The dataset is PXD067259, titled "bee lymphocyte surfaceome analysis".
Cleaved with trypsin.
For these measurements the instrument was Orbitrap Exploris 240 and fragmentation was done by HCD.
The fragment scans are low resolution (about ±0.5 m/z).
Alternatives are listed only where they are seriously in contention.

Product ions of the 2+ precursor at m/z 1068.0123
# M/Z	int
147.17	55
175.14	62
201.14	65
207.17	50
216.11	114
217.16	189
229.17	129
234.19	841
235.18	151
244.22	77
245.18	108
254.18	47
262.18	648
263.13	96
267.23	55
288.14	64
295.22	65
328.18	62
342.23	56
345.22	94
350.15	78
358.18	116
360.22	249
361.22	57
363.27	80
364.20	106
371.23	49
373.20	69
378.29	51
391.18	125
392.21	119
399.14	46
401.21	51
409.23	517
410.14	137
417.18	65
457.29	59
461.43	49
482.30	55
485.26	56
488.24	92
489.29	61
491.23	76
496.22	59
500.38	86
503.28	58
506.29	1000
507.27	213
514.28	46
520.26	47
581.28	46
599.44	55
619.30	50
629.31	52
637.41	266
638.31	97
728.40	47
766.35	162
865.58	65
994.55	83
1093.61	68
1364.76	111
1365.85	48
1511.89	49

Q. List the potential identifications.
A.
1. NFFSQFGTIVEVEMPFDK (confident, 99%)

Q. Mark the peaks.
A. [(147.17, "y1"), (506.29, "y4"), (637.41, "y5"), (766.35, "y6"), (865.58, "y7"), (994.55, "y8"), (1093.61, "y9"), (1364.76, "y12"), (1511.89, "y13"), (496.22, "b4"), (488.24, "y4-H2O"), (619.30, "y5-H2O"), (391.18, "b3-H2O"), (234.19, "a2"), (245.18, "y2-NH3 or b2-NH3"), (262.18, "y2 or b2"), (409.23, "y3 or b3"), (507.27, "y4 iso1"), (638.31, "y5 iso1"), (1365.85, "y12 iso1")]

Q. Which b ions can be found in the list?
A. b4.

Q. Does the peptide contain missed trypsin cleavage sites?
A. No site was missed.